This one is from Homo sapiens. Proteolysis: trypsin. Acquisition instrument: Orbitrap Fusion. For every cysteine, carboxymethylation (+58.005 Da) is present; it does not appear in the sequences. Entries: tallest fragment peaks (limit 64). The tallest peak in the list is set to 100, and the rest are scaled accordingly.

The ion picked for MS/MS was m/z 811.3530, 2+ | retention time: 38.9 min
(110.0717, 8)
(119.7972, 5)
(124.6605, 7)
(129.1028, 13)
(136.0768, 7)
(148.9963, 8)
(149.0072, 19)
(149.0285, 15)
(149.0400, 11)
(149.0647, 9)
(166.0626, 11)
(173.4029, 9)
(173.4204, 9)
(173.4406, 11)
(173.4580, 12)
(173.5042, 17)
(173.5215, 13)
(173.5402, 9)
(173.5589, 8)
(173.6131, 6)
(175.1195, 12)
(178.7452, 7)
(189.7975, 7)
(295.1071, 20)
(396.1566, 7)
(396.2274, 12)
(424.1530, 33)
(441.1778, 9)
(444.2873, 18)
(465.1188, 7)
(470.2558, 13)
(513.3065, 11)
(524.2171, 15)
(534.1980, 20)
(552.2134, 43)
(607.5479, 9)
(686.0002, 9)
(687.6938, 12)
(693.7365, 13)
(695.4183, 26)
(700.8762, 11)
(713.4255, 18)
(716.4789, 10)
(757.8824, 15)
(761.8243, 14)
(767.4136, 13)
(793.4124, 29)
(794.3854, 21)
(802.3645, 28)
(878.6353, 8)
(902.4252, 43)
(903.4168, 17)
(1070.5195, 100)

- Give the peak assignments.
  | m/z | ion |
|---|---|
| 175.1195 | y1 |
| 470.2558 | y4 |
| 902.4252 | y8 |
| 1070.5195 | y10 |
| 166.0626 | b1 |
| 295.1071 | b2 |
| 424.1530 | b3 |
| 552.2134 | b4 |
| 534.1980 | b4-H2O |
| 396.1566 | a3 |
| 524.2171 | a4 |
| 802.3645 | p-H2O++ |
| 110.0717 | immonium H |
| 136.0768 | immonium Y |

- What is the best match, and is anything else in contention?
  (fo)-HEEQPAPGYDTHGR [90%]